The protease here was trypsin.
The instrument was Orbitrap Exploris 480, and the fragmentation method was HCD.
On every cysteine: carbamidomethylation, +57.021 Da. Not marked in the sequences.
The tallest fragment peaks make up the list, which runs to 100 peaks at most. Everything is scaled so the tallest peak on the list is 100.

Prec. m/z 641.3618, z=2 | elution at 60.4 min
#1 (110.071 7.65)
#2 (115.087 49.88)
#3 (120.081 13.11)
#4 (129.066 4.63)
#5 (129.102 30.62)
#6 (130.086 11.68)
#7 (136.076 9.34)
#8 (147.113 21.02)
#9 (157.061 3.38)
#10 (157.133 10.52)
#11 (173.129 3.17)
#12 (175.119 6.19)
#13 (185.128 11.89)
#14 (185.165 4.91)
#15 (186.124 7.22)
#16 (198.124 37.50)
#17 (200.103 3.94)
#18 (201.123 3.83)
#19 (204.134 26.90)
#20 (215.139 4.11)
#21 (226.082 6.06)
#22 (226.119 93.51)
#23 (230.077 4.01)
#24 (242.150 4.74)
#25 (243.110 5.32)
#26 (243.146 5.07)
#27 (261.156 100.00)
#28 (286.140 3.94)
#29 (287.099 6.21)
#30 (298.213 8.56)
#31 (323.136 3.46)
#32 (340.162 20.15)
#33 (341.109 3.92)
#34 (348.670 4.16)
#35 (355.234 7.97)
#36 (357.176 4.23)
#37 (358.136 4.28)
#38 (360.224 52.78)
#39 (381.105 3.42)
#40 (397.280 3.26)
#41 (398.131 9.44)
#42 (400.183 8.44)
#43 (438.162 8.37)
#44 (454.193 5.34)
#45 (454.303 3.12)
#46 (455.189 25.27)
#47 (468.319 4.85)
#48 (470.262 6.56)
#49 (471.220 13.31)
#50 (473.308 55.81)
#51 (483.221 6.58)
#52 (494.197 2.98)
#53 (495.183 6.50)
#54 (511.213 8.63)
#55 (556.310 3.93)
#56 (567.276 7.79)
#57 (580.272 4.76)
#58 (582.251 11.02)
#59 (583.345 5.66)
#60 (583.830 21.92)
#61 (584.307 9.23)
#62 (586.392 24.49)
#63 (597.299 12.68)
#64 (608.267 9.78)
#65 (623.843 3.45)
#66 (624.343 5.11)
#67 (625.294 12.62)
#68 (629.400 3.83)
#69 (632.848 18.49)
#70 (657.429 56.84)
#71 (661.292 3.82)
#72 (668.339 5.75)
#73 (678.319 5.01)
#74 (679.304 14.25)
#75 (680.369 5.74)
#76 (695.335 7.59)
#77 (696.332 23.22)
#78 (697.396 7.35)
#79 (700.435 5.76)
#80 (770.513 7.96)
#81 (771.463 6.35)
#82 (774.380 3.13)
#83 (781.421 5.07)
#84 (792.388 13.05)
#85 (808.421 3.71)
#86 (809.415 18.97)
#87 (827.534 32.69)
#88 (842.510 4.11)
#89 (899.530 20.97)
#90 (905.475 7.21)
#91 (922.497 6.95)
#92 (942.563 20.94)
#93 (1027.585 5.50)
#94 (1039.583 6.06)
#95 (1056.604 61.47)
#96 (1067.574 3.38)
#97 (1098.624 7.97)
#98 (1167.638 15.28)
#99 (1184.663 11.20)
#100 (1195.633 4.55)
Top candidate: PQNDGIAILVGGK
How sure: 99%
Calculated mass: 1280.7089 Da; Share of listed intensity explained: 75%; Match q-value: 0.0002; Specificity: one end was not made by the enzyme
Peak assignments: 261.156 [y3]; 226.119 [b2]; 1056.604 [y11]; 657.429 [y7]; 473.308 [y5]; 360.224 [y4]; 198.124 [a2]; 827.534 [y9]; 129.102 [y1-H2O]; 204.134 [y2]; 455.189 [b4]; 586.392 [y6]; 696.332 [b7]; 583.830 [y12-H2O^2]; 147.113 [y1]; 942.563 [y10]; 340.162 [b3]; 809.415 [b8]; 632.848 [p-NH3^2]; 1167.638 [y12-NH3]; 679.304 [b7-NH3]; 792.388 [b8-NH3]; 597.299 [a6]; 625.294 [b6]; 185.128 [int. IA]; 130.086 [y1-NH3]; 1184.663 [y12]; 157.133 [int. IA-CO]; 608.267 [b6-NH3]; 298.213 [int. IAI]; 400.183 [int. NDGI]; 438.162 [b4-NH3]; 355.234 [int. GIAI]; 770.513 [y8]; 186.124 [y2-H2O]; 905.475 [b9-NH3]; 922.497 [b9]; 495.183 [b5-NH3]; 287.099 [int. NDG]; 1039.583 [y11-NH3]; 668.339 [a7]; 243.110 [int. QN]; 243.146 [y3-H2O]; 781.421 [a8]; 678.319 [b7-H2O]; 242.150 [int. GIA]; 358.136 [int. QND]; 357.176 [int. DGIA]; 230.077 [int. ND]; 286.140 [int. DGI]; 323.136 [b3-NH3]; 397.280 [int. AILV]; 494.197 [b5-H2O]